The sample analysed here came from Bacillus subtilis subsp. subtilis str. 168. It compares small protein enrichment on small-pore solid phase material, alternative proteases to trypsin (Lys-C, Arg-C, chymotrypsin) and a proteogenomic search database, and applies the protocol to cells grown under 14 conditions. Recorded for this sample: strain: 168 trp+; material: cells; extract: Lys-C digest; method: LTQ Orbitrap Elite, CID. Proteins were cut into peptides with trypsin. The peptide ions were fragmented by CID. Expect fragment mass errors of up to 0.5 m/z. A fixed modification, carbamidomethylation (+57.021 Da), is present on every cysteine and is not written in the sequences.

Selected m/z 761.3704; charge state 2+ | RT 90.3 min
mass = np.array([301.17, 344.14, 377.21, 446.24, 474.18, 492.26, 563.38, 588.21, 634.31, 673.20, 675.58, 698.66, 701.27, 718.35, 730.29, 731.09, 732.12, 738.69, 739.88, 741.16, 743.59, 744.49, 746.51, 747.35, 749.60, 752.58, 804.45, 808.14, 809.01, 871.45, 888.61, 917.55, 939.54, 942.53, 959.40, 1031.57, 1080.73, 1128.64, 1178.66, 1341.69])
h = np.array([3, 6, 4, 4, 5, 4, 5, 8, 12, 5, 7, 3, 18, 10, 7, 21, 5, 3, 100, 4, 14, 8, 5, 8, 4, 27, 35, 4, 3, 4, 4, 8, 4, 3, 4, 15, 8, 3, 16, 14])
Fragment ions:
377.21 → y(3)
492.26 → y(4)
563.38 → y(5)
634.31 → y(6)
747.35 → y(7)
804.45 → y(8)
917.55 → y(9)
1031.57 → y(10)
1178.66 → y(11)
1341.69 → y(12)
344.14 → b(2)
718.35 → b(5)
888.61 → b(7)
959.40 → b(8)
730.29 → y(7)-NH3
588.21 → b(4)-NH3
701.27 → b(5)-NH3
871.45 → b(7)-NH3
942.53 → b(8)-NH3
1128.64 → b(10)-NH3
752.58 → prec-H2O(2+)
Ranked matches:
#1 [+43.0058]-HYFNIGIAADTEK (85%)
#2 anything else (15%)
Modifications: carbamylation on the N-terminus
Calculated monoisotopic mass: 1520.7260 Da
Precursor error: +0.2 ppm
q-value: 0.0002
Protein: Dihydrolipoyllysine-residue acetyltransferase component of pyruvate dehydrogenase complex (pdhC, P21883)
Residues: 302-314
Measured neutral mass: 1520.726 Da